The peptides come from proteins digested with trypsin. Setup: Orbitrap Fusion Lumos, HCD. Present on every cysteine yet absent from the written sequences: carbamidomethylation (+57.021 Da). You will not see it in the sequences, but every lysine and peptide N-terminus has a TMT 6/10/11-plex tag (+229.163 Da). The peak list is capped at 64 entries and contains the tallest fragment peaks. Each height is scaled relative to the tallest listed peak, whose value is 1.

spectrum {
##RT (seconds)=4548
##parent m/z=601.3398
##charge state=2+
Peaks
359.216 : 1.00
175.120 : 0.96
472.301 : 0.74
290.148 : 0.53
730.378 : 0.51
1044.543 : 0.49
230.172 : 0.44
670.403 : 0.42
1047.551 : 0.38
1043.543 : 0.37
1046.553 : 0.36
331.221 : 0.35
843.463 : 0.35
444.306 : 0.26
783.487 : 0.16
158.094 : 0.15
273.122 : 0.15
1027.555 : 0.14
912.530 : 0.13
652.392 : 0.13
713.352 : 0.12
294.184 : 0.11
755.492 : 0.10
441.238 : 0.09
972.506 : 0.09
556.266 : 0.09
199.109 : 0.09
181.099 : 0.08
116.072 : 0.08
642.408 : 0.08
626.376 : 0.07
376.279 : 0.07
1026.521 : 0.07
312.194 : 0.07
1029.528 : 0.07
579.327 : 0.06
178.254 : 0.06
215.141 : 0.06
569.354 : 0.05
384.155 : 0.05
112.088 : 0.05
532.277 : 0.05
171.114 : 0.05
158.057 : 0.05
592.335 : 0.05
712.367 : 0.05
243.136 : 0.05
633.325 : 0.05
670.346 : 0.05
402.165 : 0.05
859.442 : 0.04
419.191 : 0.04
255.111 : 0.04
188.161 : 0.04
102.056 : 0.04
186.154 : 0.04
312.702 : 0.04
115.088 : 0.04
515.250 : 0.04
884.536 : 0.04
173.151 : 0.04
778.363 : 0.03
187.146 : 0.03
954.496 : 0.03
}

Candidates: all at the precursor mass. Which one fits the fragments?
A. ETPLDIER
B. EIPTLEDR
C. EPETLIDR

Pick B, EIPTLEDR. The b and y ions that match come to 6 for A, 14 for B and 6 for C.

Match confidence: near certain
Explained peaks: 102.056 -> immonium E, 112.088 -> immonium R-NH3, 158.094 -> y(1)-NH3, 171.114 -> int PT-CO, 175.120 -> y(1), 181.099 -> int PT-H2O, 187.146 -> int TL-CO, 199.109 -> int PT, 215.141 -> int TL, 230.172 -> whole tag, 243.136 -> int LE, 273.122 -> y(2)-NH3, 290.148 -> y(2), 294.184 -> int IPT-H2O, 312.194 -> int IPT, 331.221 -> a(1), 359.216 -> b(1), 402.165 -> y(3)-NH3, 419.191 -> y(3), 441.238 -> int PTLE, 444.306 -> a(2), 472.301 -> b(2), 515.250 -> y(4)-NH3, 532.277 -> y(4), 556.266 -> int PTLED, 569.354 -> b(3), 592.335 -> prec-H2O 2+, 633.325 -> y(5), 642.408 -> a(4), 652.392 -> b(4)-H2O, 670.403 -> b(4), 712.367 -> y(6)-H2O, 713.352 -> y(6)-NH3, 730.378 -> y(6), 755.492 -> a(5), 783.487 -> b(5), 843.463 -> y(7), 884.536 -> a(6), 912.530 -> b(6), 1027.555 -> b(7)